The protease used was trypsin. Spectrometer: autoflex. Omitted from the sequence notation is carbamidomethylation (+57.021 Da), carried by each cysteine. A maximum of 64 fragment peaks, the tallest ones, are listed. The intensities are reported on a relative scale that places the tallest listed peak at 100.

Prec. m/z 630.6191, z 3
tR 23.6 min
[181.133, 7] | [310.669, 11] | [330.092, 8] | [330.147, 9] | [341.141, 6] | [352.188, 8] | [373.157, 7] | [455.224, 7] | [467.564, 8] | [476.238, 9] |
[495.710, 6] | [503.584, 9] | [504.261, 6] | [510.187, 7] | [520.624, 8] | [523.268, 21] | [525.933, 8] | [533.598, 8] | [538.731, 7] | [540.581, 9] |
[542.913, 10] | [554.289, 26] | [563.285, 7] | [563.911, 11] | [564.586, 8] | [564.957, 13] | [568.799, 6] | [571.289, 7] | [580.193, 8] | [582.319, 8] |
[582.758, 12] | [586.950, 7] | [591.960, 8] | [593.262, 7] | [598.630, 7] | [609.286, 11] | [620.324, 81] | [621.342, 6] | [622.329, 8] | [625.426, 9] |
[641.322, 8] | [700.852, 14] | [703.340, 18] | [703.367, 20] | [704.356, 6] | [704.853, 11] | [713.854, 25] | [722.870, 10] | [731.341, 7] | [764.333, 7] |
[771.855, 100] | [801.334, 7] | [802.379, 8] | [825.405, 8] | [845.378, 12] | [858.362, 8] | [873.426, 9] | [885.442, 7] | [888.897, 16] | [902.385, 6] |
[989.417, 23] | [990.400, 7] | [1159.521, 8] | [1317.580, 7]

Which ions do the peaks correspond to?
| m/z | ion |
|---|---|
| 523.268 | y4 |
| 620.324 | y5 |
| 310.669 | y5++ |
| 801.334 | y6 |
| 902.385 | y7 |
| 989.417 | y8 |
| 1159.521 | y10 |
| 1317.580 | y12 |
| 771.855 | y14++ |
| 845.378 | y15++ |
| 888.897 | y16++ |
| 731.341 | b7 |
| 802.379 | b8 |
| 858.362 | b16++ |
| 703.367 | y6-H3PO4 |
| 352.188 | y6-H3PO4++ |
| 722.870 | y14-H3PO4++ |
| 330.147 | b3-H2O |
| 703.340 | a7 |
| 609.286 | p-CH4SO+++ |
| 455.224 | internal-PQSAA |
| 554.289 | internal-PQSAAV |

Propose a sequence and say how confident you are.
LSM[Oxidation]PQSAAVSTT[Phospho]PPHNR
Assignment confidence: near certain

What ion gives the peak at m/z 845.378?
Ion y15++ is the peak at m/z 845.378: the last 15 residues (MPQSAAVSTTPPHNR), charge 2+.